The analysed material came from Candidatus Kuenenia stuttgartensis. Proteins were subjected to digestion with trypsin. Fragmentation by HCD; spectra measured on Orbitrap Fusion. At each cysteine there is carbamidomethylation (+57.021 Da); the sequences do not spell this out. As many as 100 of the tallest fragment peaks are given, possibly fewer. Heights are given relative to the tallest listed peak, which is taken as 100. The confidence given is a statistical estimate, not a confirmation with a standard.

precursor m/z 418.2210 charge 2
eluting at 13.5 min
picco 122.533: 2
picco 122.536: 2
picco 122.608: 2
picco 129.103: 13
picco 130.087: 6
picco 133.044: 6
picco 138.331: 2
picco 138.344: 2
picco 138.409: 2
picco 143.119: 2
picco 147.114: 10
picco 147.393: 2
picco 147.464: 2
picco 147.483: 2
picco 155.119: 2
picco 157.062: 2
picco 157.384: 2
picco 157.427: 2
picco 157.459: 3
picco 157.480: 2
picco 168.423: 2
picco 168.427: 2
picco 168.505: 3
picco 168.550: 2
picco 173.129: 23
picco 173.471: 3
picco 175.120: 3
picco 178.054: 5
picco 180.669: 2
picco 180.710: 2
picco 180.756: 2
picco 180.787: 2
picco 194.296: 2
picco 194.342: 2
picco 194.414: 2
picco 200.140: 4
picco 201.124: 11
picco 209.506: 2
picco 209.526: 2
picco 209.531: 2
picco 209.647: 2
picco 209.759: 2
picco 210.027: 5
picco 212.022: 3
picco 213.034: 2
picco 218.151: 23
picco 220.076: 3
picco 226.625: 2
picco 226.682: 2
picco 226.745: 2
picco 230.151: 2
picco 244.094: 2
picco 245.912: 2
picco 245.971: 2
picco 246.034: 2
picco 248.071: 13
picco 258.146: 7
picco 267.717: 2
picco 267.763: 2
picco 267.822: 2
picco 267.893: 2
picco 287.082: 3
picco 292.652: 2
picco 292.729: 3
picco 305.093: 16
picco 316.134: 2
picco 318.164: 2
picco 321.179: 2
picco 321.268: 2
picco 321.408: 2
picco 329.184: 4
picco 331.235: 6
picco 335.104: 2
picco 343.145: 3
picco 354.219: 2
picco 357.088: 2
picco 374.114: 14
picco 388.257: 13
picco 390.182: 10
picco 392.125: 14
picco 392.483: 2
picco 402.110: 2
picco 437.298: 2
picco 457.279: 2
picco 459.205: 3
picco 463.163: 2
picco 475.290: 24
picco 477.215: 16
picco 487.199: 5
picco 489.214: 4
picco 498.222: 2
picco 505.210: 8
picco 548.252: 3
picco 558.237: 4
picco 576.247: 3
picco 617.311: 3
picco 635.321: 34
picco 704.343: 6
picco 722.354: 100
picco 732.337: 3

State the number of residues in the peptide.
A total of 8 residues.

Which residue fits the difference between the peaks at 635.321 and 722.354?
For a gap of 87.033, the match is serine (S), with residue mass 87.032.

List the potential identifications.
ISCSGIAK, probability 0.99

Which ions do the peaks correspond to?
129.103  y1-H2O
130.087  y1-NH3
133.044  immonium C(cam)
147.114  y1
173.129  a2
200.140  y2-H2O
201.124  b2
218.151  y2
220.076  int SC-CO
248.071  int SC
258.146  int SGI
287.082  int CSG-H2O
305.093  int CSG
318.164  y6++
329.184  int SGIA
331.235  y3
335.104  int SCS
343.145  b3-H2O
388.257  y4
392.125  int SCSG
457.279  y5-H2O
475.290  y5
477.215  a5
487.199  b5-H2O
505.210  b5
617.311  y6-H2O
635.321  y6
704.343  y7-H2O
722.354  y7

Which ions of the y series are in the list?
y1, y2, y3, y4, y5, y6 and y7.

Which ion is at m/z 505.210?
For m/z 505.210, the assignment is b5: the first 5 residues (ISCSG), charge 1+.